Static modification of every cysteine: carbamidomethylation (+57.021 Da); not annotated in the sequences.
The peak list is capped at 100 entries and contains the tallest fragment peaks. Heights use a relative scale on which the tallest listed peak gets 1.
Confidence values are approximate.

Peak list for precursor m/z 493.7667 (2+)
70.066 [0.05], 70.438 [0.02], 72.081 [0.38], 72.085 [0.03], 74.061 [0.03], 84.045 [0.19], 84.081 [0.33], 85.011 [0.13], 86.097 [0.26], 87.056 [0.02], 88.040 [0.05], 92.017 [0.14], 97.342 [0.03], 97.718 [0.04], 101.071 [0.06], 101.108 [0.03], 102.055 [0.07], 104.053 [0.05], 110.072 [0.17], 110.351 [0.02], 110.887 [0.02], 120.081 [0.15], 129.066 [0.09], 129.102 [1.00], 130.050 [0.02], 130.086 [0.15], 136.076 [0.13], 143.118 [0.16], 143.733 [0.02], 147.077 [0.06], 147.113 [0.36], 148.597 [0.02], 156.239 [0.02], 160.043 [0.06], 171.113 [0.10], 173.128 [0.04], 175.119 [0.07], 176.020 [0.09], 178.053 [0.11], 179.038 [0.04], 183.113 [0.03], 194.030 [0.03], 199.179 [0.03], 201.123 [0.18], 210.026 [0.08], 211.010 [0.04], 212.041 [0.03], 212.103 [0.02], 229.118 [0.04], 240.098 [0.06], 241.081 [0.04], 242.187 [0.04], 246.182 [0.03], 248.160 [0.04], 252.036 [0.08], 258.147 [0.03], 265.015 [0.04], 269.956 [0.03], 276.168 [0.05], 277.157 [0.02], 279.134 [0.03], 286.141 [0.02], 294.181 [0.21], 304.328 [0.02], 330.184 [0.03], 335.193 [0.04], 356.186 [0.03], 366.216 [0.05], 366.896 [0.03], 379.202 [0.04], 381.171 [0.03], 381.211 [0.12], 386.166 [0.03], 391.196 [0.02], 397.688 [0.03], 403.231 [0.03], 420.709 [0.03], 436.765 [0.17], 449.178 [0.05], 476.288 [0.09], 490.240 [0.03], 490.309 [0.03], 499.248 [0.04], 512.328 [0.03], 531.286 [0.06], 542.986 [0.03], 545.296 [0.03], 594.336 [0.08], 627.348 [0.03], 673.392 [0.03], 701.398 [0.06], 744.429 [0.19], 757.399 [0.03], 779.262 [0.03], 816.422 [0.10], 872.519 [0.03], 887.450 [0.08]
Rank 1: VAN[+0.9840]GLQVER 70%; alternatively another sequence or form 30%
Interpreted peaks: imm(V) = 72.081 | imm(L/I) = 86.097 | imm(E-H2O) = 84.045 | a2 = 143.118 | y7 = 816.422 | b2 = 171.113 | y8 = 887.450 | y1 = 175.119 | imm(E) = 102.055 | y6 = 701.398 | imm(Q) = 101.071 | y4 = 531.286 | y3 = 403.231 | a3 = 258.147 | y5-NH3 = 627.348 | b3 = 286.141

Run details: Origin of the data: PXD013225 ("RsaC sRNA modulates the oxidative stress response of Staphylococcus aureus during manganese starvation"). Organism(s): Staphylococcus aureus. Sample details: material: cytoplasmic proteins; method: label-free nanoLC-MS/MS. Digestion: trypsin.